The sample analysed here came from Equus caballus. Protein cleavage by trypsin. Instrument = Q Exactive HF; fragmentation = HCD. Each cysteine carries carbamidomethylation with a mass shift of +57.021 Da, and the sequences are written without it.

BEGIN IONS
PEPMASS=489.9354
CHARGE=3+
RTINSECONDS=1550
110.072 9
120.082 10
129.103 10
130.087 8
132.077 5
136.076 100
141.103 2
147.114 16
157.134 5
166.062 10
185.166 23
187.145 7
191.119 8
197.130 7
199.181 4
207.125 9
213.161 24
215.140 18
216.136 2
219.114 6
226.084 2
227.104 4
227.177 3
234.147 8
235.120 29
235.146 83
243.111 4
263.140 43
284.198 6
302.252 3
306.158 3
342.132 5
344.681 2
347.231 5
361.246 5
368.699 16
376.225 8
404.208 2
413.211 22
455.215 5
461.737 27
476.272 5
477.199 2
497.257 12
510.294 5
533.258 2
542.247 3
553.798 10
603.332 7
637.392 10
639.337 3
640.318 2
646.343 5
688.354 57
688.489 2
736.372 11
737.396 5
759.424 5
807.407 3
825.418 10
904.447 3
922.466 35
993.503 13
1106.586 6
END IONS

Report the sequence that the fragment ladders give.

The neutral mass of the precursor (m/z 489.9354, 3+) is 1466.784 Da.

We read the y series from the C-terminus, starting from water plus a proton (19.018):
y1 147.114: +128.096 = K
y2 234.147: +87.033 = S
y3 347.231: +113.084 = L/I
y4 476.272: +129.041 = E
y6 688.354: +212.082 = a gap that fits D + P (order open)
y7 825.418: +137.064 = H
y8 922.466: +97.048 = P
y9 993.503: +71.037 = A
y10 1106.586: +113.083 = L/I
The last y ion falls 361.21 short of MH+, which corresponds to a stretch of undetermined residues

That gives {361.21}LAPH{212.082}ELSK; these steps do not settle the rest. Read L as L or I.

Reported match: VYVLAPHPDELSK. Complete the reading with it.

VYV accounts for the 361.21 gap (calc. 361.200).
PD accounts for the 212.082 gap (calc. 212.080).
Its calculated mass is 1466.777 Da, and the precursor gives 1466.784.

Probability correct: 99%
Fragment annotation: Imm-H 110.072; y1-H2O 129.103; y1-NH3 130.087; Imm-Y 136.076; y1 147.114; VL-CO internal 185.166; PH-CO internal 207.125; VL internal 213.161; y2-H2O 216.136; y2 234.147; PH internal 235.120; a2 235.146; b2 263.140; VLA internal 284.198; APH internal 306.158; PDE internal 342.132; y6 2+ 344.681; y3 347.231; YVL internal 376.225; y7-H2O 2+ 404.208; y7 2+ 413.211; PDEL internal 455.215; y8 2+ 461.737; y4 476.272; y9 2+ 497.257; PDELS internal 542.247; y10 2+ 553.798; y11 2+ 603.332; y6 688.354; y7-H2O 807.407; y7 825.418; y8-H2O 904.447; y8 922.466; y9 993.503; y10 1106.586